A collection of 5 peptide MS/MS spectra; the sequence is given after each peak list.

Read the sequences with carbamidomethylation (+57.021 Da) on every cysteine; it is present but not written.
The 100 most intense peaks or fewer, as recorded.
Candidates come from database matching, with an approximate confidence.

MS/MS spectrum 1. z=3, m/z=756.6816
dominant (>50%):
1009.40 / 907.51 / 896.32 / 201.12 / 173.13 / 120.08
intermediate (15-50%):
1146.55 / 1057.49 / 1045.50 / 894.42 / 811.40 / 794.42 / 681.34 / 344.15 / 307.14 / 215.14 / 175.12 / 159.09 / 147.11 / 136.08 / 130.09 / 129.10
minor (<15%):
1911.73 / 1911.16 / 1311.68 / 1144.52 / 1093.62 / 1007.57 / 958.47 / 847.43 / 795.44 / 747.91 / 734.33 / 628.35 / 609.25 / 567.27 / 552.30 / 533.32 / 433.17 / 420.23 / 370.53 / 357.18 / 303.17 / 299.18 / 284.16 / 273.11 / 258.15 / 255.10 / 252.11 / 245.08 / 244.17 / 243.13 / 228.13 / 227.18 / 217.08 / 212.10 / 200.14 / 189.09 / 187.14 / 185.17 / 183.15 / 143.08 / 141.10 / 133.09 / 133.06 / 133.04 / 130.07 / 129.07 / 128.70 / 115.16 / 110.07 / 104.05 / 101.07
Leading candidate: NHPMEGDDIITSFYDLLCK 99%
Fragment matches:
* 147.11 = y_1
* 307.14 = y_2
* 420.23 = y_3
* 533.32 = y_4
* 811.40 = y_6
* 958.47 = y_7
* 1045.50 = y_8
* 1146.55 = y_9
* 252.11 = b_2
* 609.25 = b_5
* 896.32 = b_8
* 1009.40 = b_9
* 129.10 = y_1-H2O
* 130.09 = y_1-NH3
* 187.14 = int. IT-CO
* 189.09 = int. TS
* 215.14 = int. IT
* 227.18 = int. II
* 344.15 = int. DDI
* 104.05 = imm M
* 110.07 = imm H
* 120.08 = imm F
* 133.04 = imm C(cam)
* 136.08 = imm Y

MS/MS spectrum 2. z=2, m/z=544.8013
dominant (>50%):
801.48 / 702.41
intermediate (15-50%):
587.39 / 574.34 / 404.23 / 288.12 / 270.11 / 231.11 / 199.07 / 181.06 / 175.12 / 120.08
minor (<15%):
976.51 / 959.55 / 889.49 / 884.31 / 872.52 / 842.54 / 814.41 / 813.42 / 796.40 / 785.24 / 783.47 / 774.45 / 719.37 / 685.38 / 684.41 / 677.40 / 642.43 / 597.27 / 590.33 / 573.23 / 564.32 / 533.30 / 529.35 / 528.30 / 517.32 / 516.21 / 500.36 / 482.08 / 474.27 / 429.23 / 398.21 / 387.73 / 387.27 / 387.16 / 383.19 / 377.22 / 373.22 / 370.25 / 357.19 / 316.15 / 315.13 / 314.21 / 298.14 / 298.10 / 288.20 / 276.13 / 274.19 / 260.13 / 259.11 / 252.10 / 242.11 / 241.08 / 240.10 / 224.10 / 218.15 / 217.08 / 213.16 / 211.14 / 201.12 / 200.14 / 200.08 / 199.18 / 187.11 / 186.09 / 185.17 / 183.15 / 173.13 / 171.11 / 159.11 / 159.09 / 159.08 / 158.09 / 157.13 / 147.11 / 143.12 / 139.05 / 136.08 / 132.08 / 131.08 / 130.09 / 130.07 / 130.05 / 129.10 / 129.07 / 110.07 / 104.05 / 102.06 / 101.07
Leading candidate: [Acetyl]-SSAVDSLLVR 99%
Fragment matches:
* 175.12 = y_1
* 274.19 = y_2
* 387.27 = y_3
* 500.36 = y_4
* 587.39 = y_5
* 702.41 = y_6
* 801.48 = y_7
* 872.52 = y_8
* 959.55 = y_9
* 130.05 = b_1
* 217.08 = b_2
* 288.12 = b_3
* 158.09 = y_1-NH3
* 370.25 = y_3-NH3
* 684.41 = y_6-H2O
* 685.38 = y_6-NH3
* 783.47 = y_7-H2O
* 199.07 = b_2-H2O
* 270.11 = b_3-H2O
* 102.06 = a_1
* 260.13 = a_3
* 131.08 = int. SA-CO
* 143.12 = int. AV-CO
* 159.08 = int. SA
* 171.11 = int. AV
* 173.13 = int. SL-CO
* 185.17 = int. LV-CO
* 201.12 = int. SL
* 213.16 = int. LV
* 298.14 = int. DSL-H2O
* 314.21 = int. SLL
* 316.15 = int. DSL
* 429.23 = int. DSLL
* 200.08 = b_2-H2O 13C

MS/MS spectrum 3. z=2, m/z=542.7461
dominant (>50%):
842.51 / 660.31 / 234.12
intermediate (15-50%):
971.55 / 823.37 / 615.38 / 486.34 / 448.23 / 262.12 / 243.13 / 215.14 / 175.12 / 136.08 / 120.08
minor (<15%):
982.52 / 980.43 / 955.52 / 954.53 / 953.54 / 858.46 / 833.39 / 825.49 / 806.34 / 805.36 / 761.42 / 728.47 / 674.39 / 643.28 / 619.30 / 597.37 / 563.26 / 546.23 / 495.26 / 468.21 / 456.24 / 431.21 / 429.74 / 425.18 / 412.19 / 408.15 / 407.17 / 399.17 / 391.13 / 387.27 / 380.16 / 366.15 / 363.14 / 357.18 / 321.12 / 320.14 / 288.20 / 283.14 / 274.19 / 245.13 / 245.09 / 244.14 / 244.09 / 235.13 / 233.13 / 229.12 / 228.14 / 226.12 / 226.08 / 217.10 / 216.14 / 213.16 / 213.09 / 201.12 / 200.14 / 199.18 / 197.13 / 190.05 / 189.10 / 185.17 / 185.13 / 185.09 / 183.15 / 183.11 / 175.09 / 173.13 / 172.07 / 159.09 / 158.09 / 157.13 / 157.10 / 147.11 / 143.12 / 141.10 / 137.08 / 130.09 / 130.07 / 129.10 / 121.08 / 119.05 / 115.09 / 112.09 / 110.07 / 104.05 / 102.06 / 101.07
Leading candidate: NFYPDWSR 99%
Fragment matches:
* 175.12 = y_1
* 448.23 = y_3
* 563.26 = y_4
* 660.31 = y_5
* 823.37 = y_6
* 412.19 = y_6++
* 262.12 = b_2
* 425.18 = b_3
* 158.09 = y_1-NH3
* 245.13 = y_2-NH3
* 431.21 = y_3-NH3
* 546.23 = y_4-NH3
* 643.28 = y_5-NH3
* 806.34 = y_6-NH3
* 245.09 = b_2-NH3
* 407.17 = b_3-H2O
* 408.15 = b_3-NH3
* 234.12 = a_2
* 185.09 = int. PD-CO
* 213.09 = int. PD
* 399.17 = int. PDW
* 112.09 = imm R-NH3
* 120.08 = imm F
* 136.08 = imm Y
* 159.09 = imm W
* 121.08 = imm F 13C
* 137.08 = imm Y 13C
* 235.13 = a_2 13C

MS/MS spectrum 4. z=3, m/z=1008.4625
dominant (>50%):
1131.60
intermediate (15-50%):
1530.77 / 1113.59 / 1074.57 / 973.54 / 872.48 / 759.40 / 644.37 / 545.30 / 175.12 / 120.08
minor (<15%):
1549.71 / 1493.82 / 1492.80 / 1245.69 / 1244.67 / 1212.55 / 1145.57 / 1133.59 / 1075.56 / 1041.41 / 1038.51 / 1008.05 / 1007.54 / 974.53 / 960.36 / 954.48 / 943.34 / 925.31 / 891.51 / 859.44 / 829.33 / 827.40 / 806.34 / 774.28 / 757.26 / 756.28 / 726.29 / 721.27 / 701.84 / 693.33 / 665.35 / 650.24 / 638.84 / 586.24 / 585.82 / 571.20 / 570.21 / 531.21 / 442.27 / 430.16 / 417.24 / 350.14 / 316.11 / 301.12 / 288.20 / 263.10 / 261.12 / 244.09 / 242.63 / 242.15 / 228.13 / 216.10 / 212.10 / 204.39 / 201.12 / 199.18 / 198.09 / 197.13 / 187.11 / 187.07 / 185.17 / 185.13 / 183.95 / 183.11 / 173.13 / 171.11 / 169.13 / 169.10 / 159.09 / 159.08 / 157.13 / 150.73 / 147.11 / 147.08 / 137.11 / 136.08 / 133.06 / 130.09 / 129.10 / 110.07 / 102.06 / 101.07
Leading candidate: DAENTGGEGEVGQDFSDALGTTLDVQELR 99%
Fragment matches:
* 175.12 = y_1
* 288.20 = y_2
* 417.24 = y_3
* 545.30 = y_4
* 644.37 = y_5
* 759.40 = y_6
* 872.48 = y_7
* 973.54 = y_8
* 1074.57 = y_9
* 1131.60 = y_10
* 1244.67 = y_11
* 954.48 = y_17++
* 187.07 = b_2
* 316.11 = b_3
* 430.16 = b_4
* 531.21 = b_5
* 774.28 = b_8
* 960.36 = b_10
* 1113.59 = y_10-H2O
* 570.21 = b_6-H2O
* 571.20 = b_6-NH3
* 756.28 = b_8-H2O
* 757.26 = b_8-NH3
* 943.34 = b_10-NH3
* 1041.41 = b_11-H2O
* 159.08 = a_2
* 157.13 = int. AL-CO
* 171.11 = int. LG
* 185.13 = int. AL
* 198.09 = int. NT-H2O
* 216.10 = int. NT
* 228.13 = int. VQ
* 242.15 = int. ALG
* 244.09 = int. EN
* 263.10 = int. DF
* 301.12 = int. GQD
* 350.14 = int. DFS
* 101.07 = imm Q
* 102.06 = imm E
* 120.08 = imm F

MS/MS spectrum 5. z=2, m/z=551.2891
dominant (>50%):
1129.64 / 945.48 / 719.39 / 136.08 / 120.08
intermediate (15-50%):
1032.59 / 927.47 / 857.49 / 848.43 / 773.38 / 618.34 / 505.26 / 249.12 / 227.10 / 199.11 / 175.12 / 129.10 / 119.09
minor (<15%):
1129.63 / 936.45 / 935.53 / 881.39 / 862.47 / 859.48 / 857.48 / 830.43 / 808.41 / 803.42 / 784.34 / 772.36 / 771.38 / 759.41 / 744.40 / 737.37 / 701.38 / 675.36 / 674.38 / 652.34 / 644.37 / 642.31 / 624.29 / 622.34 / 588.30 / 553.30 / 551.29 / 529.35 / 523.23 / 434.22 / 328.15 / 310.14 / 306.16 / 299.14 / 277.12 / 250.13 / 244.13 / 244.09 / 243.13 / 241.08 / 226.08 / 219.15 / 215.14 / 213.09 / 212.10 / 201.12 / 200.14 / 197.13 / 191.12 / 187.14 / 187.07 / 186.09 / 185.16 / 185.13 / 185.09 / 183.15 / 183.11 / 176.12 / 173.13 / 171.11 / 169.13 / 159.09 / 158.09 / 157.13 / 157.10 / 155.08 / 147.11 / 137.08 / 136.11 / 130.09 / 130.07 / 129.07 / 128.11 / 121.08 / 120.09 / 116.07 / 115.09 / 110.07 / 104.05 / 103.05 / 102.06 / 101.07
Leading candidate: GVPETLAQMR 99%
Fragment matches:
* 175.12 = y_1
* 306.16 = y_2
* 434.22 = y_3
* 505.26 = y_4
* 618.34 = y_5
* 719.39 = y_6
* 848.43 = y_7
* 945.48 = y_8
* 157.10 = b_2
* 158.09 = y_1-NH3
* 701.38 = y_6-H2O
* 830.43 = y_7-H2O
* 129.10 = a_2
* 310.14 = int. PET-H2O
* 328.15 = int. PET
* 101.07 = imm Q
* 102.06 = imm E
* 104.05 = imm M
* 176.12 = y_1 13C

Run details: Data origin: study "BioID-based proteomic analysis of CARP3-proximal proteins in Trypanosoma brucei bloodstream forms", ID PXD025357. Organism(s): Trypanosoma brucei. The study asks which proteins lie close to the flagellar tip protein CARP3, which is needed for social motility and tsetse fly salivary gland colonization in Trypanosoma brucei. BioID streptavidin enrichment; short SDS-PAGE single band, reduction, alkylation, in-gel trypsin digest; nanoLC C18 108 min gradient on Q Exactive, positive mode, top-12 data-dependent HCD. Digested with trypsin. The spectra were recorded on Q Exactive. The software merged each recognised isotope cluster into one peak at charge 1.